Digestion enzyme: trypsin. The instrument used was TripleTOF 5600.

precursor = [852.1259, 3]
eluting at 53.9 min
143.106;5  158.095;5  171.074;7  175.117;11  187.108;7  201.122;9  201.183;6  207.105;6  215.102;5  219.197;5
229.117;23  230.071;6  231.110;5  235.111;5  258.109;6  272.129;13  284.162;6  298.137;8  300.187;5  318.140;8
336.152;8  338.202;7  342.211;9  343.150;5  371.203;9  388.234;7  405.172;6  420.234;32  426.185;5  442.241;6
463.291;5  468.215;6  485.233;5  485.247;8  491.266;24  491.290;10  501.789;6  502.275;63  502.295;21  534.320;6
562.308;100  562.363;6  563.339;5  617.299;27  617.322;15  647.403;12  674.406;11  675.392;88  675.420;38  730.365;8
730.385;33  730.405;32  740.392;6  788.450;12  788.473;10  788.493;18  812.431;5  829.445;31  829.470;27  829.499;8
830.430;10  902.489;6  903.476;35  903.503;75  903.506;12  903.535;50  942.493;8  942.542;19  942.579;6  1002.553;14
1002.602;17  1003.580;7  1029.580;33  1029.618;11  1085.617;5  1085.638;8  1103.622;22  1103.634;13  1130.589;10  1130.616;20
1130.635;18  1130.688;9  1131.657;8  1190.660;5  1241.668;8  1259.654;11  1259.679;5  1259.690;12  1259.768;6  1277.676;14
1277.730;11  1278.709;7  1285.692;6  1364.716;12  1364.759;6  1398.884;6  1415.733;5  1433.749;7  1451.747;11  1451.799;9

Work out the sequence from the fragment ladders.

The precursor at m/z 852.1259, charge 3+, has a neutral mass of 2553.356 Da.

y ions in order from the C-terminus, measured from water plus a proton (19.018):
y1 175.117: +156.099 = R
y3 388.234: +213.117 = a gap that could be G + R, or N + V
y4 502.275: +114.041 = N
y5 617.299: +115.024 = D
y6 730.385: +113.086 = L/I
y7 829.445: +99.060 = V
y8 942.542: +113.097 = L/I
y9 1029.580: +87.038 = S
y10 1130.616: +101.036 = T
y12 1364.716: +234.100 = a gap that could be A + Y, or F + S, or H + P
y13 1451.747: +87.031 = S
Delta (MH+ - last y): 1102.62 = an unassigned stretch

With a proton (1.007) as the starting point, the b ladder from the N-terminus reads:
b1 420.234: +419.227 = D with the terminal +304.21
b3 562.308: +142.074 = possibly A + A
b4 675.392: +113.084 = L/I
b5 788.473: +113.081 = L/I
b6 903.506: +115.033 = D
b8 1103.622: +200.116 = a gap that could be L/I + S, or T + V
b9 1190.660: +87.038 = S
b10 1277.676: +87.016 = S

Between the cleavages of b 1277.676 and y 1130.616, by the precursor mass: 147.08 = F

Putting the steps together: [iTRAQ8plex]-D<142.074>LLD<200.116>SSFTSLVLDN<213.117>R. This is not a full sequence. L stands for leucine or isoleucine, which have the same mass.

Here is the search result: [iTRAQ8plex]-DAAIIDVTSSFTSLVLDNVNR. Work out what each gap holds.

AA accounts for the 142.074 gap (calc. 142.074).
VT accounts for the 200.116 gap (calc. 200.116).
VN accounts for the 213.117 gap (calc. 213.111).
Calculated mass 2553.359 Da; observed 2553.356 Da.

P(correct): 99%
Interpreted peaks: y1-17 158.095, y1 175.117, internal DV-28 187.108, internal VT 201.122, internal DV 215.102, internal ID 229.117, internal SFT 336.152, y3-17 371.203, y3 388.234, b1 420.234, a2 463.291, y4-17 485.247, y4 502.275, a3 534.320, b3 562.308, y5 617.299, a4 647.403, b4 675.392, y6 730.385, b5 788.473, y7-17 812.431, y7 829.445, b6 903.506, y8 942.542, y9 1029.580, b8-18 1085.617, b8 1103.622, y10 1130.616, b9 1190.660, b10-18 1259.679, b10 1277.676, y12 1364.716, y13-18 1433.749, y13 1451.747